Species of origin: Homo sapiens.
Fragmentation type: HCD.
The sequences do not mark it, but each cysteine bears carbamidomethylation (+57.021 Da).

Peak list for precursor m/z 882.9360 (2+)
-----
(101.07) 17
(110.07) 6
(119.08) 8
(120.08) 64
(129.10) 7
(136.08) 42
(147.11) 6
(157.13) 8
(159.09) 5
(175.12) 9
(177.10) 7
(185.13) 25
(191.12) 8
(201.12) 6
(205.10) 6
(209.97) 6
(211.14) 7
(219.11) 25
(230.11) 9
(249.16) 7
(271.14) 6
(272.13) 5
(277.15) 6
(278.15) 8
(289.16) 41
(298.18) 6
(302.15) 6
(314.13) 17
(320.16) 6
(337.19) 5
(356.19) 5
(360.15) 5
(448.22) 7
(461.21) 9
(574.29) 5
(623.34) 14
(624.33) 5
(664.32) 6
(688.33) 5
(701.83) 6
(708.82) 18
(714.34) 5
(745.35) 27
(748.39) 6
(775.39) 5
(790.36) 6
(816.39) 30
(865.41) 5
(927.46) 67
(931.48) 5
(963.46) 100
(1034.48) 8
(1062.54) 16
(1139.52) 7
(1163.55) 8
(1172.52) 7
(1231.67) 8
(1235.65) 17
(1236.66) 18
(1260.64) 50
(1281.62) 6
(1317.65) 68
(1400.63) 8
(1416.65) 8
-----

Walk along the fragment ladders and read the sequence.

The neutral mass of the precursor (m/z 882.9360, 2+) is 1763.857 Da.

Starting from water plus a proton (19.018), the y series reads from the C-terminus:
y1 175.12: +156.10 = R
y2 289.16: +114.04 = N
y4 461.21: +172.05 = a gap, perhaps D + G
y5 574.29: +113.08 = L/I
y6 688.33: +114.04 = N
y7 745.35: +57.02 = G
y8 816.39: +71.04 = A
y9 963.46: +147.07 = F
y10 1062.54: +99.08 = V
y12 1260.64: +198.10 = a gap, perhaps P + T
y13 1317.65: +57.01 = G
Difference between MH+ and the last y ion: 447.21 = a gap that this step does not resolve

Start at 1.007 (a proton) and follow the b series from the N-terminus:
b2 219.11: +218.10 = a gap, perhaps A + F
b3 320.16: +101.05 = T
b4 448.22: +128.06 = Q

These singly charged ions give only part of the sequence: [218.10]TQG[198.10]VFAGNL[172.05]NR. L stands for leucine or isoleucine, which have the same mass.

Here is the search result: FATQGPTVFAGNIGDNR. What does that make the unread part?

- FA: calculated 218.106, observed 218.10
- PT: calculated 198.100, observed 198.10
- GD: calculated 172.048, observed 172.05
Calculated mass 1763.859 Da; observed 1763.857 Da.

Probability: 0.99
Peak identities:
mz,ion
963.46,y9
1317.65,y13
120.08,imm F
1260.64,y12
289.16,y2
816.39,y8
745.35,y7
219.11,b2
101.07,imm Q
1062.54,y10
175.12,y1
461.21,y4
230.11,int. TQ
191.12,a2
448.22,b4
201.12,int. TV
298.18,int. PTV
302.15,b3-H2O
320.16,b3
574.29,y5
688.33,y6
272.13,y2-NH3
931.48,b9-H2O